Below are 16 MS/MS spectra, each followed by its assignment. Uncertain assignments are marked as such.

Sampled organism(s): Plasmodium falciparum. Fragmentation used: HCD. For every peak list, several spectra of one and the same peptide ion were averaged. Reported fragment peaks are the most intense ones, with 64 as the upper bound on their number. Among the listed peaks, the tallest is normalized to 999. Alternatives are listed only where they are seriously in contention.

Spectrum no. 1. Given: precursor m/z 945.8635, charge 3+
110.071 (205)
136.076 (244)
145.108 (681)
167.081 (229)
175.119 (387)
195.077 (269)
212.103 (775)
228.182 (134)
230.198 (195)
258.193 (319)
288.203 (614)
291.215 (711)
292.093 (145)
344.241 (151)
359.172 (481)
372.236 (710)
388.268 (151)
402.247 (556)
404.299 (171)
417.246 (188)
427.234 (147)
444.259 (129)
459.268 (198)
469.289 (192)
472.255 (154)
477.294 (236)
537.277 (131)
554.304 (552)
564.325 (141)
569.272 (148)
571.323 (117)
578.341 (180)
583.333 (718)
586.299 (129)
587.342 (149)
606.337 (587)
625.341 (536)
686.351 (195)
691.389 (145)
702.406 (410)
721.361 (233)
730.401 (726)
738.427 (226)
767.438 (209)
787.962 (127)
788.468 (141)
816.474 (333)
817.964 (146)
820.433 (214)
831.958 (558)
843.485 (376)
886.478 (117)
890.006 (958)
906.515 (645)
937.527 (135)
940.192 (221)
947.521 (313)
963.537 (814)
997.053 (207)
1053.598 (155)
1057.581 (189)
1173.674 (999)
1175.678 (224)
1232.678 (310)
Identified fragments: y1 (175.119); y2 (288.203); y3 (417.246); y4 (554.304); y5 (625.341); y6 (738.427); y8 (906.515); y9 (963.537); y11 (1173.674); y11^2 (587.342); y13^2 (787.962); y14^2 (816.474); y15^2 (890.006); y16^2 (947.521); y17^2 (997.053); y18^2 (1053.598); y21^2 (1232.678); b1 (258.193); b2 (372.236); b3 (469.289); b4 (583.333); b5 (730.401); b6 (843.485); b8 (1057.581); b11^2 (767.438); b12^2 (831.958); y4-NH3 (537.277); y11-H2O^2 (578.341); a1 (230.198); a2 (344.241); a5 (702.406); precursor-NH3^3 (940.192); internal NP (212.103); internal PNF (359.172); internal K[iTRAQ4plex]E (402.247); internal GK[iTRAQ4plex]E (459.268); internal PNFL (472.255); internal FGK[iTRAQ4plex] (477.294); internal PNFLV (571.323); internal FGK[iTRAQ4plex]E (606.337); internal PNFLVD (686.351); imm H (110.071); tag ion (145.108); y13^2 M+1 (788.468)
ID: [iTRAQ4plex]-LNPNFLVDFGK[iTRAQ4plex]EPLGPALAHELR
P(correct): 0.99
Calculated mass: 2834.5687 Da

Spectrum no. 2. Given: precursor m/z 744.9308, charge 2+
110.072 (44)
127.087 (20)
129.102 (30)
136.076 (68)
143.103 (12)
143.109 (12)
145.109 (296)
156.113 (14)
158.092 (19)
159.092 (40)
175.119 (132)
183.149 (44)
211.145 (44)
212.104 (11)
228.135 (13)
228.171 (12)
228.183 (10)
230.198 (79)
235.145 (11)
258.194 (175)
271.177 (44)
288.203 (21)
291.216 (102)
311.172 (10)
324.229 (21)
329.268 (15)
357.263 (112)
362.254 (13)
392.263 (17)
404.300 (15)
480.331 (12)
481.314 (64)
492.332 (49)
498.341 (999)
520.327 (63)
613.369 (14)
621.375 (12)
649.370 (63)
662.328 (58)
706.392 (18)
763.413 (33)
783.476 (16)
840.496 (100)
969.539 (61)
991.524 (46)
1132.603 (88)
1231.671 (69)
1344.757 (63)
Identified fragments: y1 (175.119); y2 (288.203); y4 (498.341); y5 (613.369); y7 (783.476); y8 (840.496); y9 (969.539); y10 (1132.603); y11 (1231.671); b1 (258.194); b2 (357.263); b3 (520.327); b4 (649.370); b5 (706.392); b6 (763.413); b8 (991.524); y1-NH3 (158.092); y2-NH3 (271.177); y4-H2O (480.331); y4-NH3 (481.314); a1 (230.198); a2 (329.268); a3 (492.332); a4 (621.375); internal PI-CO (183.149); internal PI (211.145); internal GGI (228.135); internal PIL (324.229); imm Y (136.076); tag ion (145.109)
ID: [iTRAQ4plex]-IVYEGGIDPILR
P(correct): 0.99
Calculated mass: 1487.8470 Da

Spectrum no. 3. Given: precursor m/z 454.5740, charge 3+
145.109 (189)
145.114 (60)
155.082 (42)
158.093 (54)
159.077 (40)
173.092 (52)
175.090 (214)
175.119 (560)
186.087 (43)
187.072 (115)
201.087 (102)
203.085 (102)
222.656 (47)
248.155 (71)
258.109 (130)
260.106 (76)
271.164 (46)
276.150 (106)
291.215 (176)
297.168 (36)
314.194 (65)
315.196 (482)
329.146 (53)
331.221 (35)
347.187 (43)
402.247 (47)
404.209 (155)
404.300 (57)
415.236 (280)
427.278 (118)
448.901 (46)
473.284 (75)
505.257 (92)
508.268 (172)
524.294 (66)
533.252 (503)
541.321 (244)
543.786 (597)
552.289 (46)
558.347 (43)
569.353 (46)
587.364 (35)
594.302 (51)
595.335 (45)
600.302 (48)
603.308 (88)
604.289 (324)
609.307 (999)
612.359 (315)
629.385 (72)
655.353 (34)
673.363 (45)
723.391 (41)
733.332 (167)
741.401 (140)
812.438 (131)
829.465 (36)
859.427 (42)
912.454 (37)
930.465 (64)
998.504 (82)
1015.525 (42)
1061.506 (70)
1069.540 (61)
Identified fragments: y1 (175.119); y2 (331.221); y3^2 (222.656); y4 (558.347); y5 (629.385); y5^2 (315.196); y7 (829.465); y7^2 (415.236); y9 (1015.525); y9^2 (508.268); y10^2 (543.786); b1 (276.150); b2 (347.187); b3 (404.209); b4 (533.252); b5 (604.289); b6 (733.332); b10^2 (594.302); y1-NH3 (158.093); y2-NH3 (314.194); y3-NH3 (427.278); y4-NH3 (541.321); y4-NH3^2 (271.164); y5-NH3 (612.359); y6-NH3 (741.401); y7-NH3 (812.438); y9-NH3 (998.504); y10-NH3 (1069.540); a1 (248.155); a4 (505.257); precursor-NH3^3 (448.901); internal GE-CO (159.077); internal EA-CO (173.092); internal AN (186.087); internal GE (187.072); internal EA (201.087); internal AGE (258.109); internal AGEA (329.146); tag ion (145.109)
ID: [iTRAQ4plex]-MAGEAEANLRR
P(correct): 0.99
Calculated mass: 1360.7003 Da

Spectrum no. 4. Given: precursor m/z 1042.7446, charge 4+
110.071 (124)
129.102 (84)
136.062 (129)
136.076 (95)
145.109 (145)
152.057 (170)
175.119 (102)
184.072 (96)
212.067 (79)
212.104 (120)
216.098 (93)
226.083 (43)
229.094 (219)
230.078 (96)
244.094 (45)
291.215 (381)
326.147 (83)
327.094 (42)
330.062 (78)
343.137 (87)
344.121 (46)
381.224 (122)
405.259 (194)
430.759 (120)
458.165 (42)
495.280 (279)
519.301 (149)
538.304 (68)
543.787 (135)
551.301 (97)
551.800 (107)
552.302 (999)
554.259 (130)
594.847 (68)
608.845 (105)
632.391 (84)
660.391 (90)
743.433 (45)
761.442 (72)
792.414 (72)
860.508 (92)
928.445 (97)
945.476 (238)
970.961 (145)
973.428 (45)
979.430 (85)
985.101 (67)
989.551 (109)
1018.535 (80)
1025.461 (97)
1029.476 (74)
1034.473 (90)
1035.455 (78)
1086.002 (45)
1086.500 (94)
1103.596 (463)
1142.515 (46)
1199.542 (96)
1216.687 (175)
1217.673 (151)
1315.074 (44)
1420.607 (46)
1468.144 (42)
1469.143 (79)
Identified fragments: y1 (291.215); y2 (405.259); y3 (519.301); y4 (632.391); y5 (792.414); y14^2 (970.961); y17^2 (1142.515); y18^2 (1199.542); b3 (660.391); b4 (761.442); b4^2 (381.224); b5 (860.508); b5^2 (430.759); b6 (989.551); b6^2 (495.280); b7 (1103.596); b7^2 (552.302); b8 (1216.687); b8^2 (608.845); y23-NH3^2 (1468.144); b4-H2O (743.433); b7-NH3^2 (543.787); internal PN (212.104); internal NE-CO (216.098); internal NE-H2O (226.083); internal NN (229.094); internal ND (230.078); internal NE (244.094); internal PNN (326.147); internal NNN (343.137); internal NND (344.121); internal NNND (458.165); tag ion (145.109); b8 M+1 (1217.673)
ID: [iTRAQ4plex]-K[iTRAQ4plex]NETVENIPNNNDNNNDSSSNNK[iTRAQ4plex]EEEC[Carbamidomethyl]LNNK[iTRAQ4plex]
P(correct): 0.90
Calculated mass: 4166.9494 Da

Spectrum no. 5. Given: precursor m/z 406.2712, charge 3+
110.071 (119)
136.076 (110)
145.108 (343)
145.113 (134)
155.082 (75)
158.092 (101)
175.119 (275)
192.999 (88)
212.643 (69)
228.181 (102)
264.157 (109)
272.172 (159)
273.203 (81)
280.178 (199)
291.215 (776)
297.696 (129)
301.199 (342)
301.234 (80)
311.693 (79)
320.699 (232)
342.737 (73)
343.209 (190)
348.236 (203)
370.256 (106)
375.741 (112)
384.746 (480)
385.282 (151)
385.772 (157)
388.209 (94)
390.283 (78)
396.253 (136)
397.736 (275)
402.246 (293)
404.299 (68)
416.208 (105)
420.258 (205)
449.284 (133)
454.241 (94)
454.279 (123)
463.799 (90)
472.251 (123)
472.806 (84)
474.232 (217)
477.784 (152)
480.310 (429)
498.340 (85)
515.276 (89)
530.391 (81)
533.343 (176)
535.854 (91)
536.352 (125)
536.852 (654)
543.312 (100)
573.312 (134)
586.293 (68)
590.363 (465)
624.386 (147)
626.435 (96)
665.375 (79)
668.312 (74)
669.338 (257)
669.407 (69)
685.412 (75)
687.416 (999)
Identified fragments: y1 (291.215); y2 (420.258); y3 (533.343); y4 (590.363); y5 (687.416); y6^2 (480.310); b2 (530.391); b4^2 (342.737); b6^2 (463.799); y1-H2O (273.203); y2-H2O (402.246); y5-H2O (669.407); tag ion (145.108)
ID: [iTRAQ4plex]-LK[iTRAQ4plex]PGLEK[iTRAQ4plex]
P(correct): 0.99
Calculated mass: 1215.7916 Da

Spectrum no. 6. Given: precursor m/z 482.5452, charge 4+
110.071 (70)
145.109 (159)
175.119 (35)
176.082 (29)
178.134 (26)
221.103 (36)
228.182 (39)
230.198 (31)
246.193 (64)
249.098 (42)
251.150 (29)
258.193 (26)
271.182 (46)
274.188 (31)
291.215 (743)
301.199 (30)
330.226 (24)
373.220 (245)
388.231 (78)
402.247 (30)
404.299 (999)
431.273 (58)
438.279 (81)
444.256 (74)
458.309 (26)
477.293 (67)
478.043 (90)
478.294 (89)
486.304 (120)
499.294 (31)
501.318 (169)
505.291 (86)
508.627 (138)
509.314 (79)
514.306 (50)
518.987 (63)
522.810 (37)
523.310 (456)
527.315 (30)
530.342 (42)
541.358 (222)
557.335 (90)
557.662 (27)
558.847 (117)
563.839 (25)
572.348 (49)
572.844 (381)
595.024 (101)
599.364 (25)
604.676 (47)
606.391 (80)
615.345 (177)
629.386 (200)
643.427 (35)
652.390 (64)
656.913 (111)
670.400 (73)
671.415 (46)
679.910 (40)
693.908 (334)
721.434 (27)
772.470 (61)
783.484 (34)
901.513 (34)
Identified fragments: y1 (291.215); y2 (404.299); y3 (541.358); y3^2 (271.182); y4 (670.400); y5 (783.484); y8^2 (606.391); y9^2 (656.913); y9^3 (438.279); y10^2 (721.434); y11^3 (518.987); b1 (258.193); b2 (373.220); b3 (486.304); b4 (615.345); b7^2 (523.310); b8^2 (572.844); b9^2 (629.386); b10^2 (693.908); b11^3 (508.627); y1-NH3 (274.188); y4-H2O (652.390); b7-H2O^2 (514.306); b8-H2O^2 (563.839); a1 (230.198); a3 (458.309); precursor-H2O^4 (478.043); internal HL (251.150); internal GK[iTRAQ4plex] (330.226); internal TGK[iTRAQ4plex] (431.273); internal TGK[iTRAQ4plex]V (530.342); imm H (110.071); tag ion (145.109); precursor-H2O^4 M+1 (478.294); y4 M+1 (671.415)
ID: [iTRAQ4plex]-LDLETGK[iTRAQ4plex]VLEHLK[iTRAQ4plex]
P(correct): 0.99
Calculated mass: 1926.1515 Da

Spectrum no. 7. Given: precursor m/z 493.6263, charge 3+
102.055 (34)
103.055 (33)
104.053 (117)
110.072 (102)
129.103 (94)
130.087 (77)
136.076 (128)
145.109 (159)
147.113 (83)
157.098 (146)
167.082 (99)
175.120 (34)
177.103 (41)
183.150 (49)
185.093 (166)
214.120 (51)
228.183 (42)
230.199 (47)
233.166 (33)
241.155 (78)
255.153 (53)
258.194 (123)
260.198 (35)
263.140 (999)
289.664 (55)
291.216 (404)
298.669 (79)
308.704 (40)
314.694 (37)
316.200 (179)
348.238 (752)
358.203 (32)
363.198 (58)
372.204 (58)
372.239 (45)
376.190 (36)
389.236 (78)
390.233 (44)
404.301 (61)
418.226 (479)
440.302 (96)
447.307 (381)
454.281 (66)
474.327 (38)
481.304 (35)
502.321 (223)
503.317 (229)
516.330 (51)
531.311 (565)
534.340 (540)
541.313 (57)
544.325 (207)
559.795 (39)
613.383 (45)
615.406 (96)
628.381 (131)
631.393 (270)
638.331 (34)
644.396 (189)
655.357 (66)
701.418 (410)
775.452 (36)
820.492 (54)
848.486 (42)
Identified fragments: y1 (291.216); y2 (348.238); y3 (447.307); y4 (534.340); y5 (631.393); y5^2 (316.200); b1 (258.194); b2 (418.226); b3 (531.311); b4 (644.396); b5 (701.418); b6 (848.486); y4-H2O (516.330); y5-H2O (613.383); a1 (230.199); a2 (390.233); a3 (503.317); a6 (820.492); internal VG-CO (129.103); internal VG (157.098); internal PS-H2O (167.082); internal PS (185.093); tag ion (145.109)
ID: [iTRAQ4plex]-IC[Carbamidomethyl]LIGFPSVGK[iTRAQ4plex]
P(correct): 0.99
Calculated mass: 1477.8570 Da

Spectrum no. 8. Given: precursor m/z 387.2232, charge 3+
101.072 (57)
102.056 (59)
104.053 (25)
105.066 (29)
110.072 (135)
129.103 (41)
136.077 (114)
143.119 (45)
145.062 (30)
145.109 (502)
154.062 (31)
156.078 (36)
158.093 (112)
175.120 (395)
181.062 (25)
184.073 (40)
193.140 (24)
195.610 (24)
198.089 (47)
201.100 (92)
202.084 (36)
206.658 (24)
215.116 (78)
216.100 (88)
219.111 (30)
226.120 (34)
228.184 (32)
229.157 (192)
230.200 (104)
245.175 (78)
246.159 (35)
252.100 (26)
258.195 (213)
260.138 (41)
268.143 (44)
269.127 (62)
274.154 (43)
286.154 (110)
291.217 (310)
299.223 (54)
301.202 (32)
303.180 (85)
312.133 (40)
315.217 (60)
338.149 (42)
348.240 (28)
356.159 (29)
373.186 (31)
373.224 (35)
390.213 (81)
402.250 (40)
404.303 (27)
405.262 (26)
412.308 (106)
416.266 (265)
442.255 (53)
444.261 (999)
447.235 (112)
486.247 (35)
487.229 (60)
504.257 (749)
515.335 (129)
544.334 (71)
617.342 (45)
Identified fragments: y1 (175.120); y2 (303.180); y3 (390.213); y3^2 (195.610); y4 (447.235); y5 (504.257); y6 (617.342); b1 (258.195); b2 (315.217); b3 (444.261); y1-NH3 (158.093); y2-NH3 (286.154); y3-NH3 (373.186); y4-H2O^2 (215.116); y5-H2O (486.247); y5-NH3 (487.229); a1 (230.200); a3 (416.266); internal GS (145.062); internal GGS-H2O (184.073); internal SQ-H2O (198.089); internal GGS (202.084); internal SQ (216.100); imm Q (101.072); imm E (102.056); tag ion (145.109)
ID: [iTRAQ4plex]-IGEVIGGSQR
P(correct): 0.99
Calculated mass: 1158.6479 Da

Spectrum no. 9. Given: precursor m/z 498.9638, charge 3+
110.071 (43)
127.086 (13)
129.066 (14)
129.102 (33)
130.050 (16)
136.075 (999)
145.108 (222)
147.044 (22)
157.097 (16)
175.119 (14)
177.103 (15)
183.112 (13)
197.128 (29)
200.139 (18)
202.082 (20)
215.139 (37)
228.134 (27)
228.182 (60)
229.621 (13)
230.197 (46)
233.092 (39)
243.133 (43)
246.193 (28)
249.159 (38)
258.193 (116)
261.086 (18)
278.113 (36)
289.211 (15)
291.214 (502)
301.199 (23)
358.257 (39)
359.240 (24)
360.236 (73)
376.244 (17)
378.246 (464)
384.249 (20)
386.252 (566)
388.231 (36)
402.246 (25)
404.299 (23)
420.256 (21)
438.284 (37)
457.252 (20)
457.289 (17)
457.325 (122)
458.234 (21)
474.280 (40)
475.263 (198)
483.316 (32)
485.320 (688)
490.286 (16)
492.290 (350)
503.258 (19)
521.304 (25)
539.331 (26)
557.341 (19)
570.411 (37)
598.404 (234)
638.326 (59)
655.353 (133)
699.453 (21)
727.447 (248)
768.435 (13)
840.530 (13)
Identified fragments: y1 (291.214); y2 (378.246); y3 (492.290); y4 (655.353); y5 (768.435); b1 (258.193); b2 (386.252); b3 (485.320); b4 (598.404); b5 (727.447); b6 (840.530); y2-H2O (360.236); y3-H2O (474.280); y3-NH3 (475.263); y4-NH3 (638.326); a1 (230.197); a2 (358.257); a3 (457.325); a4 (570.411); a5 (699.453); internal QV-CO (200.139); internal NS (202.082); internal LE-CO (215.139); internal QV (228.134); internal LE (243.133); internal YN (278.113); imm Y (136.075); tag ion (145.108)
ID: [iTRAQ4plex]-LQVLEIYNSK[iTRAQ4plex]
P(correct): 0.99
Calculated mass: 1493.8697 Da

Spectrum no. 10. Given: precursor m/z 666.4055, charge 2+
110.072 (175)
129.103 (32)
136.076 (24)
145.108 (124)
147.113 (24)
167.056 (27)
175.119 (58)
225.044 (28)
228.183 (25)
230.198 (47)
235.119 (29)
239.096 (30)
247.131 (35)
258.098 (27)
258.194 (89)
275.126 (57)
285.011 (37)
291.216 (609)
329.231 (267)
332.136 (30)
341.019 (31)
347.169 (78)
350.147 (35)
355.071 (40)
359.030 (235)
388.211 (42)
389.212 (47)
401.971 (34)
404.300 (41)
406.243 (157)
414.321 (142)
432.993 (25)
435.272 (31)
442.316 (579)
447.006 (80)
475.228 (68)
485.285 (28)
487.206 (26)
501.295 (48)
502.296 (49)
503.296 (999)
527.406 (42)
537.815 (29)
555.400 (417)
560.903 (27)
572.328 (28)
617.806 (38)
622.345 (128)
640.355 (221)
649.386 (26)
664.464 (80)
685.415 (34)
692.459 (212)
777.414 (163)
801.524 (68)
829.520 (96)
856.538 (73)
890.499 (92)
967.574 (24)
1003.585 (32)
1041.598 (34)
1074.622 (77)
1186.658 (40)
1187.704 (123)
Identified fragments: y1 (291.216); y2 (406.243); y3 (503.296); y4 (640.355); y5 (777.414); y5^2 (389.212); y6 (890.499); y7 (1003.585); y7^2 (502.296); y8 (1074.622); y8^2 (537.815); b1 (258.194); b2 (329.231); b3 (442.316); b4 (555.400); b5 (692.459); b6 (829.520); b8 (1041.598); y3-H2O (485.285); y4-H2O (622.345); a1 (230.198); a3 (414.321); a4 (527.406); a5 (664.464); a6 (801.524); internal HP (235.119); internal HH-CO (247.131); internal HH (275.126); internal HPD (350.147); internal IHH (388.211); internal AIIH (435.272); internal HHPD (487.206); internal IIHH (501.295); imm H (110.072); tag ion (145.108)
ID: [iTRAQ4plex]-LAIIHHPDK[iTRAQ4plex]
P(correct): 0.99
Calculated mass: 1330.7965 Da

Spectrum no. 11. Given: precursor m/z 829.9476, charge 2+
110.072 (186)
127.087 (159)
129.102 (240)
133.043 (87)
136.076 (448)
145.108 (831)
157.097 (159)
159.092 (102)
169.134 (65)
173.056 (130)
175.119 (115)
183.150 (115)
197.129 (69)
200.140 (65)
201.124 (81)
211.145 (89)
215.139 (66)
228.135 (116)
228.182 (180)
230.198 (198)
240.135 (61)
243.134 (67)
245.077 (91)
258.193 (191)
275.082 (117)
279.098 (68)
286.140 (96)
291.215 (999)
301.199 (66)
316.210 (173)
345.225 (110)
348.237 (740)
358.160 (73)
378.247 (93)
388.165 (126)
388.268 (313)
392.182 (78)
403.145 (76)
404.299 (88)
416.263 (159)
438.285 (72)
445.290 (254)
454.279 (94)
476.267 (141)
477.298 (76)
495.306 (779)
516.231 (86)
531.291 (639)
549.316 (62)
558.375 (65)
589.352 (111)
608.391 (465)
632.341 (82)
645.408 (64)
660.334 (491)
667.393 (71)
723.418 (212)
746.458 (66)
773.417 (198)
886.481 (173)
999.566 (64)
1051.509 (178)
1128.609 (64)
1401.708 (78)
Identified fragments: y1 (291.215); y2 (348.237); y3 (495.306); y4 (608.391); y5 (723.418); y6 (886.481); y7 (999.566); y8 (1128.609); y11 (1401.708); b1 (258.193); b2 (345.225); b3 (416.263); b4 (531.291); b5 (660.334); b6 (773.417); b8 (1051.509); y3-H2O (477.298); a1 (230.198); a3 (388.268); a5 (632.341); internal EL-CO (215.139); internal EL (243.134); internal DE (245.077); internal YD (279.098); internal DEL (358.160); internal LYD (392.182); internal SADE (403.145); imm Y (136.076); tag ion (145.108)
ID: [iTRAQ4plex]-ISADELYDIFGK[iTRAQ4plex]
P(correct): 0.99
Calculated mass: 1657.8807 Da

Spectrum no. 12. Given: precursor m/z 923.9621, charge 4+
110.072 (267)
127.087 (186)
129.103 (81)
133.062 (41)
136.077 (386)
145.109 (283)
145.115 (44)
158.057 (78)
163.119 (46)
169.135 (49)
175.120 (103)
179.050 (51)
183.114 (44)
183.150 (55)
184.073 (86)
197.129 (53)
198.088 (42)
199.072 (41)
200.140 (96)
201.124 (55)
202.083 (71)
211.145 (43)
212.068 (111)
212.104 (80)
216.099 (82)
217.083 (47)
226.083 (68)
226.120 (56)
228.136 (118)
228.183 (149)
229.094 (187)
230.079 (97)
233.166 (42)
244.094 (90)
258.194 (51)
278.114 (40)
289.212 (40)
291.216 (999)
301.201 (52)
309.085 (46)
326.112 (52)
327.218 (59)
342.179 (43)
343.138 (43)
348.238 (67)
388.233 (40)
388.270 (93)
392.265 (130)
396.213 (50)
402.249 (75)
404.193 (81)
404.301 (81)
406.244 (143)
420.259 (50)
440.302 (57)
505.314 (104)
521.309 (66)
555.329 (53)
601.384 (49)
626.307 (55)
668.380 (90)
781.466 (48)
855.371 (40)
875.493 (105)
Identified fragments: y1 (291.216); y2 (406.244); y3 (505.314); y4 (668.380); y5 (781.466); b2 (396.213); b4 (626.307); b6 (855.371); y2-H2O (388.233); internal NNI (342.179); internal NNN (343.138); imm H (110.072); imm Y (136.077); tag ion (145.109)
ID: [iTRAQ4plex]-HNTENDNNNNNNIFIQEK[iTRAQ4plex]DNIQLYVDK[iTRAQ4plex]
P(correct): 0.90
Calculated mass: 3691.8192 Da

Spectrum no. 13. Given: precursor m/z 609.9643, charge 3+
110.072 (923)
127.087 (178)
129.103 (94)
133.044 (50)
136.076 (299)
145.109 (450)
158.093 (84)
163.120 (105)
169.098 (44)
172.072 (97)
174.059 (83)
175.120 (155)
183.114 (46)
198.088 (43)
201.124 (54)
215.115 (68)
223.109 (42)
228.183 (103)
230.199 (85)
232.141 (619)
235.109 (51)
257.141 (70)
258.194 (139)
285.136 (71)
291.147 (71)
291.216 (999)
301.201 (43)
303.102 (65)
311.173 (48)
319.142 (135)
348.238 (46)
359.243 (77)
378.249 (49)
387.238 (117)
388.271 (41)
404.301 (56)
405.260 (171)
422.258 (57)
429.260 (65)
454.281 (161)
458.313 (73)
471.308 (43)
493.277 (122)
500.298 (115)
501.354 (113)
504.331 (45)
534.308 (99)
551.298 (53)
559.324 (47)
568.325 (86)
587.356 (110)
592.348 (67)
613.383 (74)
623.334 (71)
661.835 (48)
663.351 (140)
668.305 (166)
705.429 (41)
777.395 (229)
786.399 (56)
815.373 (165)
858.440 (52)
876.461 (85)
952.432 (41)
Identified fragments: y1 (175.120); y2 (232.141); y6 (668.305); y7 (815.373); y8 (952.432); b1 (258.194); b2 (387.238); b3 (534.308); b4 (663.351); b5 (777.395); b6 (876.461); y1-NH3 (158.093); y2-NH3 (215.115); a1 (230.199); a2 (359.243); internal FS (235.109); internal HF-CO (257.141); internal HF (285.136); imm H (110.072); imm Y (136.076); tag ion (145.109)
ID: [iTRAQ4plex]-IEFENVHFSYADGR
P(correct): 0.99
Calculated mass: 1826.8709 Da

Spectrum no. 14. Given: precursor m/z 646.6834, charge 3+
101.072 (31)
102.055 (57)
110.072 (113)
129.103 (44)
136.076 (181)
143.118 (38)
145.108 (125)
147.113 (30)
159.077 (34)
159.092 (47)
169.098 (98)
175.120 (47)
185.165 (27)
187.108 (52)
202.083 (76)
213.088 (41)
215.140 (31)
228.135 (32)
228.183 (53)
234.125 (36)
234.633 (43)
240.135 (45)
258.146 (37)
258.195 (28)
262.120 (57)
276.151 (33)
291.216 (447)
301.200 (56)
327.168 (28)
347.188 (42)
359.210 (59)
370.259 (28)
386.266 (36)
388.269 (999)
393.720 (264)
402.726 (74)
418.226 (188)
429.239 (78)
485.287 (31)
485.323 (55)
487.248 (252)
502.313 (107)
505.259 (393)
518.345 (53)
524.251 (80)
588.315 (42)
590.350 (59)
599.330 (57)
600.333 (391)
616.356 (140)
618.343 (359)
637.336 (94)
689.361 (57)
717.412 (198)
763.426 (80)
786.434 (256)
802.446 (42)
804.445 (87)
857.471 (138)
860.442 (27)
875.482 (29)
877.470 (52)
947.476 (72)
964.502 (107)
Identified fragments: y1 (291.216); y2 (388.269); y3 (502.313); y4 (616.356); y5 (763.426); y6 (877.470); y7 (964.502); b1 (276.151); b2 (347.188); b3 (418.226); b4 (505.259); b5 (618.343); b6 (717.412); b7 (804.445); b8 (875.482); y2-H2O (370.259); y3-NH3 (485.287); y4-NH3 (599.330); y6-NH3 (860.442); y7-NH3 (947.476); b4-H2O (487.248); b5-H2O (600.333); b7-H2O (786.434); b8-H2O (857.471); a5 (590.350); internal AS (159.077); internal VS-H2O (169.098); internal VS (187.108); internal SN (202.083); internal NF-CO (234.125); internal VSA-H2O (240.135); internal VSA (258.146); internal NF (262.120); tag ion (145.108)
ID: [iTRAQ4plex]-MAASIVSAVSNFNNPK[iTRAQ4plex]
P(correct): 0.99
Calculated mass: 1937.0284 Da
Protein match: Pyridoxal 5'-phosphate synthase subunit Pdx1 (pdx1, C6KT50)

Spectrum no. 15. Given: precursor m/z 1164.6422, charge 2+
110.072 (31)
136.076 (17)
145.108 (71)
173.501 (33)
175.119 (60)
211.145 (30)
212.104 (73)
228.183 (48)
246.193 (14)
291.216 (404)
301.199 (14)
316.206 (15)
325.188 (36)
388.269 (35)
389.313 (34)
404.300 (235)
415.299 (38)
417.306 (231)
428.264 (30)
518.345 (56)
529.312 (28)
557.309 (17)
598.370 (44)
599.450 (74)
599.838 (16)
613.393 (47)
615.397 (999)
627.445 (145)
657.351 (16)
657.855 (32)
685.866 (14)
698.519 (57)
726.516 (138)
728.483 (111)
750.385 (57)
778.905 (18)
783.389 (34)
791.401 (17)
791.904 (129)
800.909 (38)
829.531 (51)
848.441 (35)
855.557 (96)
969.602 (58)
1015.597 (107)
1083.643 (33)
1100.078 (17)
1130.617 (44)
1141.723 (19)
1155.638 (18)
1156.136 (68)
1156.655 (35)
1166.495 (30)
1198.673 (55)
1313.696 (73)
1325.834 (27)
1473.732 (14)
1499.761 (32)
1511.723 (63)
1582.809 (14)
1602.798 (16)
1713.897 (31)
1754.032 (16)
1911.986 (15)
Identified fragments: y1 (291.216); y2 (404.300); y3 (518.345); y4 (615.397); y5 (728.483); y6 (829.531); y8 (1015.597); y9 (1130.617); y12 (1473.732); y16 (1911.986); b1 (417.306); b3 (627.445); b4 (726.516); b5 (855.557); b6 (969.602); b7 (1083.643); b8 (1198.673); b8^2 (599.838); b9 (1313.696); b9^2 (657.351); b10^2 (685.866); b11 (1499.761); b11^2 (750.385); b12^2 (800.909); b13 (1713.897); y4-NH3 (598.370); b12-H2O (1582.809); b12-H2O^2 (791.904); b13-H2O^2 (848.441); a1 (389.313); a3 (599.450); a4 (698.519); precursor-H2O^2 (1155.638); precursor-NH3^2 (1156.136); internal PL (211.145); internal PN (212.104); internal LPN (325.188); tag ion (145.108); precursor-NH3^2 M+1 (1156.655)
ID: [iTRAQ4plex]-K[iTRAQ4plex]PLVENNDDGETLPNIK[iTRAQ4plex]
P(correct): 0.99
Calculated mass: 2327.2698 Da
Protein match: Multidrug resistance protein 1 (PF3D7_0523000, Q7K6A5)

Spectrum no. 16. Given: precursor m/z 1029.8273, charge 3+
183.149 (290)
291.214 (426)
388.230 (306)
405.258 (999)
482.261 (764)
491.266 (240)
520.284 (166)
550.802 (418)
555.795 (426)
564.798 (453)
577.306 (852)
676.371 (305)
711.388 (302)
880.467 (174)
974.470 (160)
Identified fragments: y1 (291.214); y2 (405.258); y3 (520.284); y4 (577.306); y5 (676.371); b5 (880.467); b6^2 (491.266); b7^2 (564.798); y2-NH3 (388.230); y8-H3PO4 (974.470); b6-H2O^2 (482.261); b7-H2O^2 (555.795); b10-H2O^2 (711.388)
ID: [iTRAQ4plex]-K[iTRAQ4plex]NEYGTFPITINEGYS[Phospho]DNVGDNK[iTRAQ4plex]
P(correct): 0.50
Runners-up: [iTRAQ4plex]-K[iTRAQ4plex]NEYGT[Phospho]FPITINEGYSDNVGDNK[iTRAQ4plex] (confidence 0.25); [iTRAQ4plex]-K[iTRAQ4plex]NEYGTFPIT[Phospho]INEGYSDNVGDNK[iTRAQ4plex] (confidence 0.10); none of these (confidence 0.15)